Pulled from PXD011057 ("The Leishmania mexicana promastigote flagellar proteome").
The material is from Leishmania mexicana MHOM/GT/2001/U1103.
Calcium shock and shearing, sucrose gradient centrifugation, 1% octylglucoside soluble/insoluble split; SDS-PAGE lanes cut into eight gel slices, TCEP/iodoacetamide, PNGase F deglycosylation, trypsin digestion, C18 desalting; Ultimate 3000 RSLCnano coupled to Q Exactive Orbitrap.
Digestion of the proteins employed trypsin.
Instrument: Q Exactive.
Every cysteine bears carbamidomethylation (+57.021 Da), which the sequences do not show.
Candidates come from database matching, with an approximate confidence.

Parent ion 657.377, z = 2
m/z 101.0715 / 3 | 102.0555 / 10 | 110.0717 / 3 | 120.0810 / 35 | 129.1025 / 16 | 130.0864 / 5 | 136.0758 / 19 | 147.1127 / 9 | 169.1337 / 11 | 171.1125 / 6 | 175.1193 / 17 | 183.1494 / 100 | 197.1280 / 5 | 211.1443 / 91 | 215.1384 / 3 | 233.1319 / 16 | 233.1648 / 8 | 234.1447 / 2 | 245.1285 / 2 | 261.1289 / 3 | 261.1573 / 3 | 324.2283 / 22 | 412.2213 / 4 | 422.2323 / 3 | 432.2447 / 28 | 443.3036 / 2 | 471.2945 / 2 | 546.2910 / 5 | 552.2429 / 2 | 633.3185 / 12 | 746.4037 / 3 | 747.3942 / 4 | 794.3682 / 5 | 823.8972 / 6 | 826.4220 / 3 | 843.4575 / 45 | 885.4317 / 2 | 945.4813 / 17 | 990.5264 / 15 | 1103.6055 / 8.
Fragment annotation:
147.1127 → y1
234.1447 → y2
432.2447 → y4
546.2910 → y5
633.3185 → y6
746.4037 → y7
843.4575 → y8
422.2323 → y8(2+)
990.5264 → y9
1103.6055 → y10
211.1443 → b2
324.2283 → b3
471.2945 → b4
129.1025 → y1-18
130.0864 → y1-17
183.1494 → a2
443.3036 → a4
233.1648 → IF-28 internal
245.1285 → FP internal
261.1573 → IF internal
412.2213 → PLSN internal
120.0810 → imm F
Top candidate: PIIFPLSNPTSK
Probability: 0.99
Formula: C62H100N14O17
Calculated mass: 1312.7391 Da
Intensity explained: 76%
Organism: Leishmania mexicana
Measured neutral mass: 1312.739 Da